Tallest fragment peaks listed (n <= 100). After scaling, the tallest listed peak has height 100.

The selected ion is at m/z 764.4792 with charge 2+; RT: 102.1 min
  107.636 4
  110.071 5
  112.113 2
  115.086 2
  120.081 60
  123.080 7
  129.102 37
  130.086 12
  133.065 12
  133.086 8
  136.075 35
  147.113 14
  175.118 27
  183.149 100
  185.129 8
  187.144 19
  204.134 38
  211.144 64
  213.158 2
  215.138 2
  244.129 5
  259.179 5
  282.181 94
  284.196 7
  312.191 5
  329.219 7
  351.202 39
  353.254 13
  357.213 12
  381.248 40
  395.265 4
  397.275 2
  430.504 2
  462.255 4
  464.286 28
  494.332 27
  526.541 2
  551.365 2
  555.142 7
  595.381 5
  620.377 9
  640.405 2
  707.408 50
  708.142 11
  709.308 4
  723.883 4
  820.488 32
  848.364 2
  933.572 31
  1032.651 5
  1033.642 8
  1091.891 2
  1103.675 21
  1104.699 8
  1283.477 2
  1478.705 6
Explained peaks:
- y1, 147.11
- y2, 204.13
- y3, 351.20
- y4, 464.29
- y6, 620.38
- y7, 707.41
- y8, 820.49
- y9, 933.57
- y10, 1032.65
- y11, 1103.68
- b2, 215.14
- b3, 312.19
- b6, 595.38
- y1-18, 129.10
- y1-17, 130.09
- a2, 187.14
- a3, 284.20
- int SGV, 244.13
- int PLA, 282.18
- int ISGV, 357.21
- int PLAV, 381.25
- int PLAVL, 494.33
- immonium F, 120.08
Proposed peptides:
- LTPLAVLISGVLFGK, 0.99
Modified residues: none
Molecular formula: C74H126N16O18
Calculated monoisotopic mass: 1526.9436 Da
Matched intensity: 61%
Cleavages seen: 12 of 14
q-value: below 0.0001
Stretches of unproven order: L1-T2, G10-V11

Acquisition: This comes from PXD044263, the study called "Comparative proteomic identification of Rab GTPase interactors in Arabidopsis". Source species: Arabidopsis thaliana. Liquid-grown seedling roots treated with NAA; DTSSP crosslinking, microsome solubilisation in CHAPS, anti-GFP magnetic bead co-IP; short SDS-PAGE, in-gel trypsin digestion; C18 nanoLC 60 min gradient, Q Exactive HF, top-12 HCD. Sample details: strain: Col-0; material: roots; treatment: naphthyl acetic acid; dose: 5 µM; time: 3 days after treatment (17 days growth); medium: 0.3x Murashige and Skoog, 1% sucrose, liquid; extract: anti-GFP co-immunoprecipitation of crosslinked microsomes. Proteolytic enzyme: trypsin.